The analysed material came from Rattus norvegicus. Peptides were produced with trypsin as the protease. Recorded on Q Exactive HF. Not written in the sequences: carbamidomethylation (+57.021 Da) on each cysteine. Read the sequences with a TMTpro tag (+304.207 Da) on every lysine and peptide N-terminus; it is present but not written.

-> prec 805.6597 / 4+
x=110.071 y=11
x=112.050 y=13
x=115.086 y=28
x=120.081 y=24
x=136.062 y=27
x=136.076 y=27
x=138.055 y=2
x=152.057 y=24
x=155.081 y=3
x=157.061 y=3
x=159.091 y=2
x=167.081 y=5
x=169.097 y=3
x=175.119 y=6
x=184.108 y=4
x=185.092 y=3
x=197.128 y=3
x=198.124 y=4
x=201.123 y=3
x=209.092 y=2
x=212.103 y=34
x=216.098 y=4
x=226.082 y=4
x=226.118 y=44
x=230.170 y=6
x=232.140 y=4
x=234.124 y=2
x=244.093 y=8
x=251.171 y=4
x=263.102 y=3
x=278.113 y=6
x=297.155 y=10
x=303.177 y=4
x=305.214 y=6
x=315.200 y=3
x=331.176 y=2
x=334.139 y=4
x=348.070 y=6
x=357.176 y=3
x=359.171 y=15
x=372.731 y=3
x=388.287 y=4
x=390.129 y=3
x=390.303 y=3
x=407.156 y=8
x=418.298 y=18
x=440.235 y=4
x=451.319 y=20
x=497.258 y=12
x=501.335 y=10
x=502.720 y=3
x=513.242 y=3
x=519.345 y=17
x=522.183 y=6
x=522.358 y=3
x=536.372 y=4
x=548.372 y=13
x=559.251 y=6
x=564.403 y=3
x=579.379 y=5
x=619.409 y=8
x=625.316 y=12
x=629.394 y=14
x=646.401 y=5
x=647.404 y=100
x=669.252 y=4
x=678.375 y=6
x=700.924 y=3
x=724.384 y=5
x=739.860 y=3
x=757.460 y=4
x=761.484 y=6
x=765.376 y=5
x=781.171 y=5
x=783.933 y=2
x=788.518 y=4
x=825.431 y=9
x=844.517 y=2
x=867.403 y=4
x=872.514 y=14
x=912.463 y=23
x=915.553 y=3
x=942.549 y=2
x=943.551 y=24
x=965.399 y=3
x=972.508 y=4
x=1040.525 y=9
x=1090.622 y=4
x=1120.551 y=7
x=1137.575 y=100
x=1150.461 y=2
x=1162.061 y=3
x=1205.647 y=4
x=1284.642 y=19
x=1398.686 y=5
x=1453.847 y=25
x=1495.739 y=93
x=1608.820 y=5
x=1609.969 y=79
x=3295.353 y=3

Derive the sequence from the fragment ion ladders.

In neutral form, the 4+ precursor at m/z 805.6597 has a mass of 3218.610 Da.

The y series goes from the C-terminus, and its starting value is water plus a proton (19.018):
y1 175.119: +156.101 = R
y2 232.140: +57.021 = G
y3 303.177: +71.037 = A
y4 440.235: +137.058 = H
y5 497.258: +57.023 = G
y6 625.316: +128.058 = Q
y7 724.384: +99.068 = V
y8 825.431: +101.047 = T
y9 912.463: +87.032 = S
y10 1040.525: +128.062 = Q
y11 1137.575: +97.050 = P
y12 1284.642: +147.067 = F
y13 1398.686: +114.044 = N
y14 1495.739: +97.053 = P
y15 1608.820: +113.081 = L/I
Remaining mass between the last y ion and MH+: 1610.80 = an unread stretch

b ladder as read from the N-terminus, with a proton (1.007) as the base:
b1 418.298: +417.291 = L/I with the terminal +304.21
b2 519.345: +101.047 = T
b3 647.404: +128.059 = Q
b5 872.514: +225.110 = perhaps P + Q (order unknown)
b6 943.551: +71.037 = A
b7 1090.622: +147.071 = F
b8 1205.647: +115.025 = D

From b 1205.647, y 1608.820 and the neutral mass: 406.16 = an unread stretch

What the steps support is LTQ(225.110 Da)AFD(406.16 Da)LPNFPQSTVQGHAGR; they leave the rest open. Read L as L or I.

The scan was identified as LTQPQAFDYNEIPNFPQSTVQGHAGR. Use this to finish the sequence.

The gap of 225.110 is PQ, calculated 225.111.
The gap of 406.16 is YNE, calculated 406.149.
Calculated mass 3218.607 Da; observed 3218.610 Da.

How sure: 0.99
Fragment ions: H immonium at 110.071, F immonium at 120.081, Y immonium at 136.076, y1 at 175.119, int(PN-CO) at 184.108, int(QP-CO) at 198.124, int(TV) at 201.123, int(PN) at 212.103, int(QS) at 216.098, int(NE-H2O) at 226.082, int(QP) at 226.118, y2 at 232.140, int(NE) at 244.093, int(FD) at 263.102, int(YN) at 278.113, int(PQA) at 297.155, y3 at 303.177, tag ion at 305.214, int(AFD) at 334.139, int(NEI) at 357.176, int(PNF) at 359.171, a1 at 390.303, int(YNE) at 407.156, b1 at 418.298, y4 at 440.235, y5 at 497.258, b2-H2O at 501.335, b2 at 519.345, int(DYNE) at 522.183, int(PQAFD) at 559.251, a3 at 619.409, y6 at 625.316, b3-H2O at 629.394, b3 at 647.404, y7 at 724.384, y14-NH3++ at 739.860, y8 at 825.431, a5 at 844.517, b5 at 872.514, y9 at 912.463, a6 at 915.553, b6 at 943.551, y10 at 1040.525, b7 at 1090.622, y11-NH3 at 1120.551, y11 at 1137.575, b8 at 1205.647, y12 at 1284.642, y13 at 1398.686, y14 at 1495.739, y15 at 1608.820